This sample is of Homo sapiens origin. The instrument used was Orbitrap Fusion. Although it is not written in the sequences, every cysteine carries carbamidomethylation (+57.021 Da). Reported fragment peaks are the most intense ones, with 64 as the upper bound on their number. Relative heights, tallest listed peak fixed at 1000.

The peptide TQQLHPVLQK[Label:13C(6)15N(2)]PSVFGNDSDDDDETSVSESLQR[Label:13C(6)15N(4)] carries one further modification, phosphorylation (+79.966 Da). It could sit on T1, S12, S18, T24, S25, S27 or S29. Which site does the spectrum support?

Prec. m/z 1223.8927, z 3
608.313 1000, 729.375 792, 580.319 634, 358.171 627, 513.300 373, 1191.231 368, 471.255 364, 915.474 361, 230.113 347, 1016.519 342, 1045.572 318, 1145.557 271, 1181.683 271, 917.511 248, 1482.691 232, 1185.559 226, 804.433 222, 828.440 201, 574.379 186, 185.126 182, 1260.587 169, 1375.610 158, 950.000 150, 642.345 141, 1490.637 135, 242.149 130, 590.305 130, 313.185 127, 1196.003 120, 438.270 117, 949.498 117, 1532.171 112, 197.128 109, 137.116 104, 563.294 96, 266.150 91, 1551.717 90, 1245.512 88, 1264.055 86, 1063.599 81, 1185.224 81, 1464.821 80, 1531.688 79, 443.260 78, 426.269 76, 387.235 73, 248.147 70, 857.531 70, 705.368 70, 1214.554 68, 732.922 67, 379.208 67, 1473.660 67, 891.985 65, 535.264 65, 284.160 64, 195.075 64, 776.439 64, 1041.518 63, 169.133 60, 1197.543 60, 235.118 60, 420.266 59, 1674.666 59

S18 is the site: TQQLHPVLQK[Label:13C(6)15N(2)]PSVFGNDS[Phospho]DDDDETSVSESLQR[Label:13C(6)15N(4)]. The modification must be on S18, not on S12, to fit b(13)^2 at 732.922, b(17)^2 at 949.498 and b(13) at 1464.821. y(9) at 1016.519, y(10) at 1145.557 and y(11) at 1260.587 will fit S18 but will not fit T24. The assignment to S18 agrees with y(8) at 915.474, y(9) at 1016.519 and y(10) at 1145.557, while the assignment to S25 does not.

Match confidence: confident
Annotated peaks: y(1) (185.126) | y(2) (313.185) | y(3) (426.269) | y(4) (513.300) | y(5) (642.345) | y(6) (729.375) | y(7) (828.440) | y(8) (915.474) | y(9) (1016.519) | y(10) (1145.557) | y(11) (1260.587) | y(12) (1375.610) | y(13) (1490.637) | y(27)^2 (1531.688) | b(2) (230.113) | b(3) (358.171) | b(4) (471.255) | b(5) (608.313) | b(6) (705.368) | b(7) (804.433) | b(8) (917.511) | b(9) (1045.572) | b(10) (1181.683) | b(13) (1464.821) | b(13)^2 (732.922) | b(16)^2 (891.985) | b(17)^2 (949.498) | y(4)-18^2 (248.147) | y(22)-98^2 (1196.003) | y(23)-98^2 (1264.055) | y(27)-98^2 (1482.691) | b(5)-18 (590.305) | b(19)-98^2 (1041.518) | a(4) (443.260) | a(5) (580.319) | a(7) (776.439) | precursor-98^3 (1191.231) | internal PV-28 (169.133) | internal PV (197.128) | internal HP (235.118) | internal QL (242.149) | internal PSV-18 (266.150) | internal PSV (284.160) | internal QLH (379.208) | internal K[Label:13C(6)15N(2)]PSV (420.266) | internal PVLQ (438.270) | internal PVLQK[Label:13C(6)15N(2)] (574.379) | b(17)^2 iso1 (950.000) | y(27)^2 iso1 (1532.171)